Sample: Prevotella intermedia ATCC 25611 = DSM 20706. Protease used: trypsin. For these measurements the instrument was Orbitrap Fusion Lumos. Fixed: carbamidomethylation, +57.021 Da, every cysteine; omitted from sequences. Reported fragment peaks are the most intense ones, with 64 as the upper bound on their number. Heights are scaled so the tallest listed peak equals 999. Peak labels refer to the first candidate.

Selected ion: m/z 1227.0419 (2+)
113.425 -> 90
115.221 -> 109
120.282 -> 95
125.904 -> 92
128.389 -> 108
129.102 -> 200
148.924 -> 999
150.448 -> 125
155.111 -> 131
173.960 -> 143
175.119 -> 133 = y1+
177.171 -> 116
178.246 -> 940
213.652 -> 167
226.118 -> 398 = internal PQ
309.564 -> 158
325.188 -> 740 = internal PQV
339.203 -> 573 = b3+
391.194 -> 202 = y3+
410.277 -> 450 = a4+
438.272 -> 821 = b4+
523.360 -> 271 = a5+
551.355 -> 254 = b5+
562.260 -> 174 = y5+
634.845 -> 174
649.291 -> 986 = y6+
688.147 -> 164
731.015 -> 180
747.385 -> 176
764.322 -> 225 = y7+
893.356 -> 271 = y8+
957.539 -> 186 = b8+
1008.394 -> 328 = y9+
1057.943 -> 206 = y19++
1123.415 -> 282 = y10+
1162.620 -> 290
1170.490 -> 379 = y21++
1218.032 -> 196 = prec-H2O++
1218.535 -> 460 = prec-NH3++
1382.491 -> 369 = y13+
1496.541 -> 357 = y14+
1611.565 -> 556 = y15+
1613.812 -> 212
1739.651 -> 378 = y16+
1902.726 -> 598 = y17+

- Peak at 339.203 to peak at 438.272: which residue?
  The residue matching the gap of 99.069 is valine (V), residue mass 99.068.

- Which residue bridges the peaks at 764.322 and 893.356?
  That is a gap of 129.034, so it matches glutamate (E) (residue mass 129.043).

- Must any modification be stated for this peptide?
  The answer is no.

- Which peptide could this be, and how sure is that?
  LPQVIYKDNSGDDDEDSGNSER
Conf.: very high
Alternative assignments: none

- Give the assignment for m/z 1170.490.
  At m/z 1170.490 the ion is y21++, which denotes the last 21 residues (PQVIYKDNSGDDDEDSGNSER), charge 2+.

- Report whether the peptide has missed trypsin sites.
  1 skipped, after K7.